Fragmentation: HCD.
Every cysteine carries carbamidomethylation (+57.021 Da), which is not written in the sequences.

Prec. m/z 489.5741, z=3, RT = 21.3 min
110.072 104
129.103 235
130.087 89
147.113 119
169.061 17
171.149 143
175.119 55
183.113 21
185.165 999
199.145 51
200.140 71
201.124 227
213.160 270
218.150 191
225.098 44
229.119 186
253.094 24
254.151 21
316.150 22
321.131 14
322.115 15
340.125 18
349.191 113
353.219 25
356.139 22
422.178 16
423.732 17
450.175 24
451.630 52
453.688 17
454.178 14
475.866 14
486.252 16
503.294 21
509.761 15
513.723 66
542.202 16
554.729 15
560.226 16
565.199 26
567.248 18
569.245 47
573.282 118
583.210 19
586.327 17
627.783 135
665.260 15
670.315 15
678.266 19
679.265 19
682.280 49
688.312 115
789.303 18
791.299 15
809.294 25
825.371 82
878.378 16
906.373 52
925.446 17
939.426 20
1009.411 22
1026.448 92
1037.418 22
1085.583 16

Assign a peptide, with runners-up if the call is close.
* IVVESNHDSHMAK (prob. 0.99)

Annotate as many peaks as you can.
147.113 -> y1+; 218.150 -> y2+; 349.191 -> y3+; 486.252 -> y4+; 573.282 -> y5+; 688.312 -> y6+; 825.371 -> y7+; 1026.448 -> y9+; 513.723 -> y9++; 627.783 -> y11++; 213.160 -> b2+; 129.103 -> y1-H2O+; 130.087 -> y1-NH3+; 200.140 -> y2-H2O+; 201.124 -> y2-NH3+; 1009.411 -> y9-NH3+; 569.245 -> y10-H2O++; 185.165 -> a2+; 171.149 -> int. VV-CO; 199.145 -> int. VV; 225.098 -> int. SH; 229.119 -> int. VE; 253.094 -> int. HD; 316.150 -> int. VES; 322.115 -> int. HDS-H2O; 340.125 -> int. HDS; 356.139 -> int. SHM; 110.072 -> imm H

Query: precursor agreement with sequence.
Computed m/z 489.5734, giving +1.4 ppm error.